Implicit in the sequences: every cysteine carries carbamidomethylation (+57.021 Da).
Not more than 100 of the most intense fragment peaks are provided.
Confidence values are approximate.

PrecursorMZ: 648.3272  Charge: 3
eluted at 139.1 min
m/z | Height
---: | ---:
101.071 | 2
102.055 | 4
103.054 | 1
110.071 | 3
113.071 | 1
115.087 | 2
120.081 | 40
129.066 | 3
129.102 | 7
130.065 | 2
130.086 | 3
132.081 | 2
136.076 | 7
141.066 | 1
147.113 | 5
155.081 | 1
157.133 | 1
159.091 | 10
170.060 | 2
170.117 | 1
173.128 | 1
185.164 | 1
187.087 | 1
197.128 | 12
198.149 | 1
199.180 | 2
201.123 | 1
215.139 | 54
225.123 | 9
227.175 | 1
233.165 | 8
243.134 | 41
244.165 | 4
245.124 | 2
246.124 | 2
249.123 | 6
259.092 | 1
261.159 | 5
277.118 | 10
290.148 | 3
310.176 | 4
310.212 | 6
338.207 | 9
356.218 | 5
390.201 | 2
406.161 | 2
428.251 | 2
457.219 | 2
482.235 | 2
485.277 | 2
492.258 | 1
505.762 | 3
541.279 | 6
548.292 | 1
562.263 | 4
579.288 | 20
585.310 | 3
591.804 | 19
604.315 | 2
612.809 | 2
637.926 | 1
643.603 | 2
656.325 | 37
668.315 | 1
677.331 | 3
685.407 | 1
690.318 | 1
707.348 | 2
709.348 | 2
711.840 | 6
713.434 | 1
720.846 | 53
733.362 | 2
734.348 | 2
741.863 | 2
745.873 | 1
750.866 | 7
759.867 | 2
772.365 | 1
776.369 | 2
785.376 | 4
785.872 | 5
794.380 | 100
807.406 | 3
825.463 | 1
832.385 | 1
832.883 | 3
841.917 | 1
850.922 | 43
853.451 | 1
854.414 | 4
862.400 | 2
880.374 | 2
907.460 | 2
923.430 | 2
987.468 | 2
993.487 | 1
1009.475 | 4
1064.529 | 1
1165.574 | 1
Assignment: ELIFEETARFQPGYRS
Probability: 0.99
Modified residues: none
Calculated monoisotopic mass: 1941.9585 Da
Error: +0.7 ppm
Cleavages seen: 12 of 15
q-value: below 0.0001
Protein: Mitogen-activated protein kinase 1 (MAPK1, P28482)
Protein positions: 345-360
Protein's organism: Homo sapiens
Measured neutral mass: 1941.960 Da
Order not shown by the fragments: G13-S16
Peaks accounted for: 794.380 [y(13)^2], 215.139 [a(2)], 720.846 [y(12)^2], 850.922 [y(14)^2], 243.134 [b(2)], 120.081 [imm F], 656.325 [y(11)^2], 579.288 [y(5)], 591.804 [y(10)^2], 277.118 [internal FE], 338.207 [b(3)-18], 225.123 [b(2)-18], 233.165 [internal IF-28], 136.076 [imm Y], 711.840 [y(12)-18^2], 249.123 [internal FE-28], 541.279 [y(9)^2], 356.218 [b(3)], 785.872 [y(13)-17^2], 261.159 [internal IF], 854.414 [y(7)], 102.055 [a(1)], 562.263 [y(5)-17], 785.376 [y(13)-18^2], 505.762 [y(8)^2], 290.148 [y(5)^2], 199.180 [internal LI-28], 485.277 [b(4)-18], 406.161 [internal FEE], 707.348 [y(6)], 101.071 [imm Q], 907.460 [y(15)^2], 482.235 [y(4)], 245.124 [y(2)-17], 390.201 [internal IFE], 259.092 [internal EE], 841.917 [y(14)-18^2], 993.487 [y(8)-17], 1165.574 [y(10)-17], 155.081 [internal PG], 1064.529 [y(9)-17], 227.175 [internal LI], 690.318 [y(6)-17]

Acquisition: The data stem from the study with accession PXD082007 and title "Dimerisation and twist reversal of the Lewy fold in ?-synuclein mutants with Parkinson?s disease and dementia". The sample originates from Homo sapiens. Proteins were proteolysed with trypsin. Precursor fragmentation: HCD.